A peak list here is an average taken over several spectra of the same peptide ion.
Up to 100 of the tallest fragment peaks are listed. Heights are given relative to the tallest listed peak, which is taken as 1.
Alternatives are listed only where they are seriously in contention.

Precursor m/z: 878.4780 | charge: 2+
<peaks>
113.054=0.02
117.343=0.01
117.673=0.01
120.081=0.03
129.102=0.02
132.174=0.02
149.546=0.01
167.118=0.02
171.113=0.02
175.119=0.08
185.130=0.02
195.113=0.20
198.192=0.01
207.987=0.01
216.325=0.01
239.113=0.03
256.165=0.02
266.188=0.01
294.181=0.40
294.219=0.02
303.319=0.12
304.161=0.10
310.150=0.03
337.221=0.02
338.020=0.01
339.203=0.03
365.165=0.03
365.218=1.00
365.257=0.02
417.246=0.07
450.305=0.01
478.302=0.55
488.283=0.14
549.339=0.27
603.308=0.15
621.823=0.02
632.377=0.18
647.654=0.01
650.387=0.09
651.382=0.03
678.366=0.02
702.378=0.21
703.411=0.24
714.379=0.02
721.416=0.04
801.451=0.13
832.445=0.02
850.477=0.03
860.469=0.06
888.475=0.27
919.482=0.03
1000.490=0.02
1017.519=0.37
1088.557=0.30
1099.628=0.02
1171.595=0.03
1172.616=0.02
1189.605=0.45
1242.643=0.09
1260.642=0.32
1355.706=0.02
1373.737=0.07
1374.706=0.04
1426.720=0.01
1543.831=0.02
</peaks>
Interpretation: [+42.0106]-LGVALATAESVVDAIER (prob. 0.99)
Mods: acetylation on the N-terminus | Source protein: Formate-dependent phosphoribosylglycinamide formyltransferase (purT, P33221)
Peak identities:
m/z 365.218: b4-H2O
m/z 478.302: b5-H2O
m/z 1189.605: y11
m/z 294.181: b3-H2O
m/z 1017.519: y9
m/z 1260.642: y12
m/z 1088.557: y10
m/z 888.475: y8
m/z 549.339: b6-H2O
m/z 702.378: y6
m/z 195.113: b2-H2O
m/z 603.308: y5
m/z 488.283: y4
m/z 801.451: y7
m/z 304.161: y2
m/z 650.387: b7-H2O
m/z 1242.643: y12-H2O
m/z 175.119: y1
m/z 1373.737: y13
m/z 417.246: y3
m/z 651.382: b7-H2O iso1
m/z 1171.595: y11-H2O
m/z 678.366: y13-H2O^2
m/z 185.130: a2
m/z 1355.706: y13-H2O
m/z 256.165: internal ALA
m/z 714.379: y14-NH3^2
m/z 621.823: y12-H2O^2
m/z 1543.831: y15
m/z 1000.490: y9-NH3
m/z 1172.616: y11-H2O iso1
m/z 171.113: internal VA

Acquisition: organism=Escherichia coli. Fragmented by HCD.